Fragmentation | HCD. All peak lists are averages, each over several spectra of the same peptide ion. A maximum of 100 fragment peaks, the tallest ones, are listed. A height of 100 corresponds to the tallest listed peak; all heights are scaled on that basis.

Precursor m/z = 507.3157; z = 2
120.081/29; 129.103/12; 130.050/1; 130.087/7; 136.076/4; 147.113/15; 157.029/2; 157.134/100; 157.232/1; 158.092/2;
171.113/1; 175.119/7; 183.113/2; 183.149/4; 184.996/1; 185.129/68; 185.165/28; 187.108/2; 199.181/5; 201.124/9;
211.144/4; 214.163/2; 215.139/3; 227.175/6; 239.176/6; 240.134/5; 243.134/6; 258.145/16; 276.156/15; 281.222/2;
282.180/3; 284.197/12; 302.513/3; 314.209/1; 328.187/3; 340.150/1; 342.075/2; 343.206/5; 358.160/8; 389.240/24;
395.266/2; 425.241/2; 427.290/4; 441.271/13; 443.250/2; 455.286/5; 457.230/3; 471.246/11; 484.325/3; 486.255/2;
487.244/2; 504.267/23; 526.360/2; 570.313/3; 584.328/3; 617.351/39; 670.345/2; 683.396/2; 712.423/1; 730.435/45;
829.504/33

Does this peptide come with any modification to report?
None to report.

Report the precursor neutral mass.
Multiplying (m/z − 1.00728) by 2 gives a neutral mass of 1012.617 Da.

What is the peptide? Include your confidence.
  ALVLLDLEK [99%]

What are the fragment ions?
a2 157.134 | b2 185.129 | y6 730.435 | y5 617.351 | y7 829.504 | y3 389.240 | y4 504.267 | y2-H2O 258.145 | y2 276.156 | y1 147.113 | int. VLLD 441.271 | b3 284.197 | y1-H2O 129.103 | int. LDLE 471.246 | int. DLE 358.160 | y1-NH3 130.087 | int. LL 227.175 | int. LE 243.134 | int. LL-CO 199.181 | int. LLDL 455.286 | int. LE-CO 215.139 | y4-H2O 486.255 | y4-NH3 487.244 | int. DLE-H2O 340.150 | y6-H2O 712.423

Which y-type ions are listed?
y1, y2, y3, y4, y5, y6 and y7.

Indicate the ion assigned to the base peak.
m/z 157.134 is due to a2, that is, the first 2 residues (AL), charge 1+, minus CO.

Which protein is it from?
Exopolyphosphatase (ppx, P0AFL6), residues 480 to 488.

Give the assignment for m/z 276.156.
mz=276.156; ion=y2; description=the last 2 residues (EK), charge 1+